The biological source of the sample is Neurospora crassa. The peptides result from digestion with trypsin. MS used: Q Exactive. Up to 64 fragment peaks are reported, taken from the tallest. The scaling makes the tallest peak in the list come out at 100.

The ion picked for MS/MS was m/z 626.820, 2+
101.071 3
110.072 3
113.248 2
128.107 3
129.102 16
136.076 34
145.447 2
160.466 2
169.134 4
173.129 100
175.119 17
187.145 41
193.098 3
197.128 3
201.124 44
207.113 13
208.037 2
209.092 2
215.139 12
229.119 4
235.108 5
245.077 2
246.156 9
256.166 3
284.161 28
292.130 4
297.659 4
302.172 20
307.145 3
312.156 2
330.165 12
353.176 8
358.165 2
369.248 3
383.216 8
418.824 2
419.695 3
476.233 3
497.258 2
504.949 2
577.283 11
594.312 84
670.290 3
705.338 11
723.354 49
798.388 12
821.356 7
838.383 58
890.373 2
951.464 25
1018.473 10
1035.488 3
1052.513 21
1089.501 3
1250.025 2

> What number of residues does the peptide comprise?
Peptide length = 11 residues.

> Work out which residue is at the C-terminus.
That is arginine (R).

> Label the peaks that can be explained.
y1 (175.12); y2 (246.16); y3 (383.22); y4 (497.26); y5 (594.31); y5²⁺ (297.66); y6 (723.35); y7 (838.38); y7²⁺ (419.70); y8 (951.46); y8²⁺ (476.23); y9 (1052.51); b2 (201.12); b3 (302.17); y5-NH3 (577.28); y6-H2O (705.34); y6-H2O²⁺ (353.18); y7-NH3 (821.36); y9-NH3 (1035.49); b3-H2O (284.16); a2 (173.13); internal LT-CO (187.15); internal LT-H2O (197.13); internal LT (215.14); internal LD (229.12); internal DE (245.08); internal TLD-H2O (312.16); internal TLD (330.17); immonium H (110.07)

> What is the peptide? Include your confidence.
SLTLDEPNHAR
Confidence in the match: 0.99

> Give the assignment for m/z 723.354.
The ion at m/z 723.354 is y6, corresponding to the last 6 residues (EPNHAR), charge 1+.

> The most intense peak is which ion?
The signal at m/z 173.129 is annotated a2: the first 2 residues (SL), charge 1+, minus CO.